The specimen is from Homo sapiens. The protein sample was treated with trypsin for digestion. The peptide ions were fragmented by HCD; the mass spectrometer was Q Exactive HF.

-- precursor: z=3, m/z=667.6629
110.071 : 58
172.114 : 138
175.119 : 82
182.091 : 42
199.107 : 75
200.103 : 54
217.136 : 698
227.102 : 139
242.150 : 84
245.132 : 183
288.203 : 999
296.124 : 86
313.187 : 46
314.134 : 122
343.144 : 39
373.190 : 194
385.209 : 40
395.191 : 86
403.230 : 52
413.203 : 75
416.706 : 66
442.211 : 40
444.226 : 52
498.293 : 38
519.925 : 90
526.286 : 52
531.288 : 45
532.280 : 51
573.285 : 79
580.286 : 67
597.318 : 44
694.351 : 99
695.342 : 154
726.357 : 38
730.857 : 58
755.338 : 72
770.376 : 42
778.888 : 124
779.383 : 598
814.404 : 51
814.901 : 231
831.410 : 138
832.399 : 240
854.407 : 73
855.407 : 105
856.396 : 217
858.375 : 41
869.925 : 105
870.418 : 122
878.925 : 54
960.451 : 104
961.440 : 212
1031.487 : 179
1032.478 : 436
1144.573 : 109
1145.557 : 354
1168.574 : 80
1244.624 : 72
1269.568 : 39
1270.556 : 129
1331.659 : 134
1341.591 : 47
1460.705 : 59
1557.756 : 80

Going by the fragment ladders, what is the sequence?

Since the precursor at m/z 667.6629 has charge 3+, its neutral mass is 1999.967 Da.

Reading the y ions from the C-terminus, with water plus a proton (19.018) as the start:
y1 175.119: +156.101 = R
y2 288.203: +113.084 = L/I
y3 403.230: +115.027 = D
y4 532.280: +129.050 = perhaps E
y5 695.342: +163.062 = Y
y6 832.399: +137.057 = H
y7 961.440: +129.041 = E
y8 1032.478: +71.038 = A
y9 1145.557: +113.079 = L/I
y10 1244.624: +99.067 = V
y11 1331.659: +87.035 = S
y12 1460.705: +129.046 = E
y13 1557.756: +97.051 = P
Gap between the last y ion and the whole peptide (MH+): 443.22 = a gap of unknown composition

b fragments, read from the N-terminus, starting with one proton (1.007):
b2 245.132: +244.125 = possibly F + P, or L/I + M
b3 373.190: +128.058 = Q
b4 444.226: +71.036 = A

Putting the steps together: <gap 244.125>QAPESVLAEHY<gap 129.050>DLR. This is not a full sequence. Mass does not tell L from I, so L stands for either.

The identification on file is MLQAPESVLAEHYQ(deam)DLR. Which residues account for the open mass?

- ML: calculated 244.125, observed 244.125
- Q(deam): calculated 129.043, observed 129.050
The whole peptide comes to 1999.967 Da, against 1999.967 measured.

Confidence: 0.90
Fragment ions: 288.20 (y2) | 217.14 (a2) | 779.38 (y13^2+) | 1032.48 (y8) | 1145.56 (y9) | 832.40 (y6) | 814.90 (y14^2+) | 961.44 (y7) | 373.19 (b3) | 245.13 (b2) | 695.34 (y5) | 227.10 (internal PE) | 1331.66 (y11) | 314.13 (internal PES) | 870.42 (y15-NH3^2+) | 869.93 (y15-H2O^2+) | 296.12 (internal PES-H2O) | 242.15 (internal LQ) | 175.12 (y1) | 1557.76 (y13) | 573.29 (y9^2+) | 199.11 (internal PE-CO) | 413.20 (internal PESV) | 1244.62 (y10) | 416.71 (y6^2+) | 1460.71 (y12) | 110.07 (immonium H) | 730.86 (y12^2+) | 200.10 (internal QA) | 878.93 (y15^2+) | 403.23 (y3) | 444.23 (b4) | 526.29 (internal PESVL) | 532.28 (y4) | 313.19 (internal LQA) | 770.38 (y13-H2O^2+) | 726.36 (b13-H2O^2+)